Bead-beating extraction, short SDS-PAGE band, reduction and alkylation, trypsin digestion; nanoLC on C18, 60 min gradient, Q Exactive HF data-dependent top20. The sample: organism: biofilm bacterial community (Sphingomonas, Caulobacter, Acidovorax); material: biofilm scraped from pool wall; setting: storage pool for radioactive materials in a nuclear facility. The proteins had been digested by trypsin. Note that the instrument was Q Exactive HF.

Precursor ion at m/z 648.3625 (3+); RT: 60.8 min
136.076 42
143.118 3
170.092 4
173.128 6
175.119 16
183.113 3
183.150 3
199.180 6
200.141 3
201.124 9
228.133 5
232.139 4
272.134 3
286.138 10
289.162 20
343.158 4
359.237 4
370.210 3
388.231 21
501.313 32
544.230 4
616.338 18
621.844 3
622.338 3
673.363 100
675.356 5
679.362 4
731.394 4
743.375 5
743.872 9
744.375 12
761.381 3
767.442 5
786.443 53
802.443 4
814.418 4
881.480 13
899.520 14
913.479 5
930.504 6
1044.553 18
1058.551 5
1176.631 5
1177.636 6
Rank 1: AAIGGIGGAVGGYLLGDLVGGR, 65% / AAIGGLGGAVGGYLLGDLVGGR, 35%
Neutral mass: 1942.066 Da
Assignments (best match):
- immonium Y, 136.076
- y1, 175.119
- y2, 232.139
- y3-NH3, 272.134
- internal-LGD, 286.138
- y3, 289.162
- b5, 370.210
- y4, 388.231
- y5, 501.313
- y6, 616.338
- y7, 673.363
- b10, 767.442
- y8, 786.443
- b12, 881.480
- y9, 899.520
- b13, 1044.553
- y12, 1176.631
- y12 13C, 1177.636
Probably mixed in: LNDLEDALQQAKEDLAR (3+), giving b2 228.133, b3 343.158, y3 359.237, y7 802.443, y8 930.504, y9 1058.551